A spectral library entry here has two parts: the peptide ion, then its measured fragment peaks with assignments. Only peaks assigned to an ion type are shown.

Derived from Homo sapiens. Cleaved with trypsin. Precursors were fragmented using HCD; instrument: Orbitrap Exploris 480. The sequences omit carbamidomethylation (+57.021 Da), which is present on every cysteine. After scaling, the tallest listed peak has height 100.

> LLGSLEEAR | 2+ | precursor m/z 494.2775
761.38 (100%) <y7+>
199.18 (44%) <a2+>
874.46 (18%) <y8+>
227.18 (11%) <b2+>
485.28 (8%) <prec-H2O++>
704.36 (8%) <y6+>
504.24 (7%) <y4+>
246.16 (7%) <y2+>
175.12 (7%) <y1+>
617.32 (6%) <y5+>
258.15 (6%) <int(LGS)>
743.37 (4%) <y7-H2O+>
375.20 (4%) <y3+>
240.13 (3%) <int(LGS-H2O)>
173.13 (2%) <int(SL-CO)>
225.12 (2%) <int(LE-H2O)>
284.20 (2%) <b3+>
201.12 (2%) <int(SL)>
171.11 (2%) <int(LG)>
353.22 (2%) <b4-H2O+>
243.13 (1%) <int(LE)>
215.14 (1%) <int(LE-CO)>
158.09 (1%) <y1-NH3+>
856.46 (1%) <y8-H2O+>
Reliability: high, 99%

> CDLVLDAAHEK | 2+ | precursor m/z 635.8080
783.40 (100%) <y7+>
276.07 (93%) <b2+>
389.15 (91%) <b3+>
882.47 (55%) <y8+>
670.32 (37%) <y6+>
995.55 (30%) <y9+>
147.11 (29%) <y1+>
555.29 (28%) <y5+>
413.21 (26%) <y3+>
133.04 (24%) <a1+>
129.10 (20%) <y1-H2O+>
185.17 (19%) <int(LV-CO)>
361.15 (18%) <a3+>
488.22 (12%) <b4+>
1110.59 (10%) <y10+>
248.07 (10%) <a2+>
130.09 (10%) <y1-NH3+>
213.16 (10%) <int(LV)>
484.25 (10%) <y4+>
267.11 (9%) <int(HE)>
328.19 (8%) <int(DLV)>
765.39 (7%) <y7-H2O+>
276.16 (6%) <y2+>
460.22 (6%) <a4+>
229.12 (6%) <int(DL)>
371.14 (5%) <b3-H2O+>
258.14 (5%) <y2-H2O+>
201.12 (5%) <int(DL-CO)>
Reliability: high, 99%

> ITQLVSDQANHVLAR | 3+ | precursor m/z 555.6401
175.12 (100%) <y1+>
1110.56 (48%) <y10+>
187.14 (33%) <a2+>
605.32 (33%) <y11++>
197.13 (21%) <b2-H2O+>
343.20 (20%) <b3+>
215.14 (19%) <b2+>
717.38 (19%) <y13-NH3++>
780.45 (19%) <y7+>
661.86 (18%) <y12++>
595.37 (16%) <y5+>
1209.63 (16%) <y11+>
709.41 (16%) <y6+>
325.19 (15%) <b3-H2O+>
908.50 (14%) <y8+>
359.24 (14%) <y3+>
458.31 (14%) <y4+>
512.27 (12%) <y9++>
1023.53 (12%) <y9+>
454.76 (9%) <y8++>
596.81 (9%) <y11-NH3++>
891.48 (7%) <y8-NH3+>
246.16 (7%) <y2+>
1322.72 (7%) <y12+>
716.89 (7%) <y13-H2O++>
158.09 (7%) <y1-NH3+>
446.25 (7%) <y8-NH3++>
546.78 (6%) <y10-H2O++>
Reliability: high, 99%

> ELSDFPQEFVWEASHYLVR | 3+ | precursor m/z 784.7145
1160.58 (100%) <y9+>
215.14 (94%) <a2+>
120.08 (82%) <F immonium>
880.94 (55%) <y14++>
974.51 (42%) <y8+>
1259.65 (41%) <y10+>
845.46 (38%) <y7+>
226.12 (38%) <int(PQ)>
355.16 (35%) <int(PQE)>
1406.72 (33%) <y11+>
1535.76 (29%) <y12+>
175.12 (28%) <y1+>
502.23 (26%) <int(FPQE)>
774.43 (24%) <y6+>
225.12 (22%) <b2-H2O+>
427.18 (20%) <b4-H2O+>
243.13 (20%) <b2+>
203.07 (17%) <int(SD)>
159.09 (15%) <W immonium>
136.08 (15%) <Y immonium>
601.30 (15%) <int(PQEFV)>
550.33 (14%) <y4+>
687.39 (13%) <y5+>
768.38 (11%) <y12++>
312.16 (11%) <b3-H2O+>
954.47 (11%) <y15++>
872.43 (11%) <y14-NH3++>
201.12 (9%) <int(LS)>
580.80 (8%) <y9++>
832.41 (8%) <y13++>
198.12 (8%) <int(PQ-CO)>
258.11 (7%) <int(QE)>
1055.50 (6%) <y17++>
277.12 (6%) <int(EF)>
387.27 (6%) <y3+>
703.86 (6%) <y11++>
350.13 (6%) <int(SDF)>
445.19 (5%) <b4+>
871.94 (5%) <y14-H2O++>
787.37 (5%) <int(PQEFVW)>
173.13 (5%) <int(LS-CO)>
1760.87 (5%) <y14+>
183.11 (5%) <int(LS-H2O)>
405.18 (4%) <int(QEF)>
759.38 (4%) <y12-H2O++>
Reliability: high, 99%

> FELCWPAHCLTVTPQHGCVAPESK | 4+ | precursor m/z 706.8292
120.08 (100%) <F immonium>
249.12 (51%) <a2+>
277.12 (50%) <b2+>
987.47 (31%) <y18-H2O++>
129.10 (26%) <y1-H2O+>
147.11 (25%) <y1+>
234.15 (24%) <y2+>
460.24 (20%) <y4+>
1209.57 (18%) <y11+>
605.29 (16%) <y11++>
1045.00 (15%) <y19++>
697.00 (15%) <y19+++>
159.09 (14%) <W immonium>
847.39 (13%) <y8+>
130.09 (12%) <y1-NH3+>
984.45 (9%) <y9+>
492.73 (8%) <y9++>
850.07 (8%) <y22+++>
759.03 (7%) <y20+++>
531.28 (6%) <y5+>
960.95 (6%) <y17++>
656.31 (6%) <y12++ M+1>
133.04 (5%) <C(cam) immonium>
1310.61 (5%) <y12+>
390.20 (5%) <b3+>
655.81 (5%) <y12++>
Reliability: high, 99%